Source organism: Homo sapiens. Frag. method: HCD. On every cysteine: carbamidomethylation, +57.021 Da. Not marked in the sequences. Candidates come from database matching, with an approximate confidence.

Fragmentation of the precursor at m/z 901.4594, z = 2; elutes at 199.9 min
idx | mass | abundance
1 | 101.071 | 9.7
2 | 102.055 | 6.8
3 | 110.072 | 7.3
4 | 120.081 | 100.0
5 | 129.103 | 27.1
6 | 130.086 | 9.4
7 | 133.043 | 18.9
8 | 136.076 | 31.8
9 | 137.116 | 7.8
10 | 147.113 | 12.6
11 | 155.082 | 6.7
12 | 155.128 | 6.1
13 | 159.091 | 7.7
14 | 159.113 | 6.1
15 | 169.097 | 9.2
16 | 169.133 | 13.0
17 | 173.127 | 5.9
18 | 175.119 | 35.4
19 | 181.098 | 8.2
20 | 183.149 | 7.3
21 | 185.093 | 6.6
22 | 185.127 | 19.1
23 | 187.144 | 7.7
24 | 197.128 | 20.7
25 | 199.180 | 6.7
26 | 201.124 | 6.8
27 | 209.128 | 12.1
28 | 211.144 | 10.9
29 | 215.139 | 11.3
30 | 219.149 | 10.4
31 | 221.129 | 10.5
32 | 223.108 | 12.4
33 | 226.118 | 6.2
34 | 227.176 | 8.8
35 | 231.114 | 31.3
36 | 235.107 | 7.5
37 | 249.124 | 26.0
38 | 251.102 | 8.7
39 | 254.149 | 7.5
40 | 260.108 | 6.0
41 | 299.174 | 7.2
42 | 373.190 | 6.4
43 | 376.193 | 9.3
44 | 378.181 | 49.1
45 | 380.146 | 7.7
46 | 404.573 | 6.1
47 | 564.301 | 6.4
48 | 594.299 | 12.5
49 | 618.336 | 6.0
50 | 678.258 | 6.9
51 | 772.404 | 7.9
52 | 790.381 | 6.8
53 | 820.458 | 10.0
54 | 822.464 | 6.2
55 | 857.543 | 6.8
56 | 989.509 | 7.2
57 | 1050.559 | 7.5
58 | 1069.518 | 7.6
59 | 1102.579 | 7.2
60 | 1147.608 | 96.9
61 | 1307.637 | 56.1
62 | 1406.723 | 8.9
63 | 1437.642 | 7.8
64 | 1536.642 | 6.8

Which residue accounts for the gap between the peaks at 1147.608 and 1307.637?
The gap amounts to 160.029; the matching residue is cysteine (C) with carbamidomethylation at residue mass 160.031.

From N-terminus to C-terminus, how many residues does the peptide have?
A total of 15 residues.

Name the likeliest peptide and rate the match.
  FTFVCPTEIIAFSNR (high, 99%)

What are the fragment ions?
y1: 175.119
y3: 376.193
y5: 594.299
y7: 820.458
y9: 1050.559
y10: 1147.608
y11: 1307.637
y12: 1406.723
b2: 249.124
b2-H2O: 231.114
b3-H2O: 378.181
a2: 221.129
IA internal: 185.127
II-CO internal: 199.180
II internal: 227.176
FS internal: 235.107
VC internal: 260.108
imm E: 102.055
imm F: 120.081
imm C(cam): 133.043

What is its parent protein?
Peroxiredoxin-2 (PRDX2, P32119), residues 47 to 61.

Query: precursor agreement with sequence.
The expected m/z is 901.4507, making the error +9.6 ppm.

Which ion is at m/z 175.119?
Assignment for m/z 175.119: y1, i.e. the last residue (R), charge 1+.

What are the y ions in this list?
y1, y3, y5, y7, y9, y10, y11 and y12.